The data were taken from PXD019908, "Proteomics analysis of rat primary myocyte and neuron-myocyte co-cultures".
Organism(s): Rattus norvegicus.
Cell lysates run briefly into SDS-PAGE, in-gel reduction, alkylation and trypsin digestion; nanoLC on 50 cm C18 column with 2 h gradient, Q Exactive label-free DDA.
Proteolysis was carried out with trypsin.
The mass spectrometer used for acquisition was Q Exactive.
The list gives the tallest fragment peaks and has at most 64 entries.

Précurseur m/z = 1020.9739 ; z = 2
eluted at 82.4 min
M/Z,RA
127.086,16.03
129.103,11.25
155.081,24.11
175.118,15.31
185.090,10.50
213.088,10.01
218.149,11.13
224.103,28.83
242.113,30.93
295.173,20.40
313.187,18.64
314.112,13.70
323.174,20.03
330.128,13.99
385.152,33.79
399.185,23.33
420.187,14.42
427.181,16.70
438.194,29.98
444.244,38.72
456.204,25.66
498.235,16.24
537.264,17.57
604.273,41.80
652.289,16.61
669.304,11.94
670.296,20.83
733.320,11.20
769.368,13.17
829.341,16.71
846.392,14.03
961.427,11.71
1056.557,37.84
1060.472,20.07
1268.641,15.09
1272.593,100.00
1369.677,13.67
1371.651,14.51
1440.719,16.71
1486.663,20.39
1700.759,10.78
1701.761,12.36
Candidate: GPSVDVDVPDVDLEC[Carbamidomethyl]PEAK
Conf.: confident
PTMs: carbamidomethylation on C15; Elemental formula: C86H137N21O34S; Calculated mass: 2039.9358 Da; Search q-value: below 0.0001; Protein match: AHNAK nucleoprotein (Ahnak, A0ABK0LFP9); Taxon: Rattus norvegicus; Neutral mass: 2039.933 Da; Order taken from the database: G1-P2, P9-V11, P16-E17, A18-K19
Annotated peaks: 218.15 is y2 +AK; 444.24 is y4 +PE; 604.27 is y5 +C[Carbamidomethyl]; 733.32 is y6 +E; 846.39 is y7 +L; 961.43 is y8 +D; 1371.65 is y12; 1486.66 is y13 +D; 1700.76 is y15 +DV; 155.08 is b2 +GP; 242.11 is b3 +S; 456.20 is b5 +VD; 670.30 is b7 +VD; 769.37 is b8 +V; 129.10 is y1-H2O; 224.10 is b3-H2O; 323.17 is b4-H2O; 438.19 is b5-H2O; 537.26 is b6-H2O; 652.29 is b7-H2O; 127.09 is a2; 185.09 is int. PS; 213.09 is int. PD; 330.13 is int. DVD; 399.19 is int. PSVD; 427.18 is int. DVPD; 669.30 is int. PDVDLE; 1701.76 is y15 iso1